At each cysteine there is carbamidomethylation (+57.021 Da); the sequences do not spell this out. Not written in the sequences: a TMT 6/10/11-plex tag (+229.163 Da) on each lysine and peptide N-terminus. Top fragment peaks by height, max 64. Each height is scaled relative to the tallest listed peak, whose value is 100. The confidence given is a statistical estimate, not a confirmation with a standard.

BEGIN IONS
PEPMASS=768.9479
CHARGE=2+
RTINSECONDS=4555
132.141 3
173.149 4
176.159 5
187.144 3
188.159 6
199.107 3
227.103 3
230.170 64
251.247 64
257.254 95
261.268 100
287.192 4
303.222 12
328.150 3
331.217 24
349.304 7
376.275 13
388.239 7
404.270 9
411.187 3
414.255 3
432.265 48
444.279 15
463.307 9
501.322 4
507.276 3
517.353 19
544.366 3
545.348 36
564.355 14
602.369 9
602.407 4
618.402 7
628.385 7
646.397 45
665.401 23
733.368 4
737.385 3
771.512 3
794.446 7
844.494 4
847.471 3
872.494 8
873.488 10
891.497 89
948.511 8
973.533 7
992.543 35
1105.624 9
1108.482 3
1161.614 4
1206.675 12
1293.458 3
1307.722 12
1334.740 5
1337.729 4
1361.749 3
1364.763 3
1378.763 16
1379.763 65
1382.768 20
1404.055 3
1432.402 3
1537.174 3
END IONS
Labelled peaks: 376.275 y1; 463.307 y2; 564.355 y3; 665.401 y4; 794.446 y5; 891.497 y6; 992.543 y7; 1105.624 y8; 1206.675 y9; 331.217 b1; 432.265 b2; 545.348 b3; 646.397 b4; 872.494 b6; 973.533 b7; 1161.614 b9; 873.488 y6-H2O; 414.255 b2-H2O; 628.385 b4-H2O; 303.222 a1; 404.270 a2; 517.353 a3; 618.402 a4; 844.494 a6; 199.107 int. TP; 227.103 int. PE; 328.150 int. TPE; 230.170 cleaved tag
What it could be:
1. TTITPETTSK, probability 99%
Elemental formula: C61[13C]8H119N13[15N]2O23
Matched intensity: 51%
Bonds covered: 9 of 9
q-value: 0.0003
Protein's organism: Mytilus galloprovincialis
Precursor neutral mass: 1535.881 Da
Order taken from the database: none

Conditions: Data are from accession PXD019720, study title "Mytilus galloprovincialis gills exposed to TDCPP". Origin (species): Mytilus galloprovincialis. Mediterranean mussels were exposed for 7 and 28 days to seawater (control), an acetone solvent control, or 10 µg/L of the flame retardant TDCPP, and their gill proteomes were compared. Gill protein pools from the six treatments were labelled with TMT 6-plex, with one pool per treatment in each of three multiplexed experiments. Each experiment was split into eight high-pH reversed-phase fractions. Experimental condition: run type: fraction series; material: gills; mixed conditions: control, solvent control (acetone) and TDCPP 10 µg/L at 7 and 28 days; extract: high pH reversed-phase peptide fraction; fraction: fraction 4. Protein cleavage by trypsin. Mass spectrometer: LTQ Orbitrap Elite.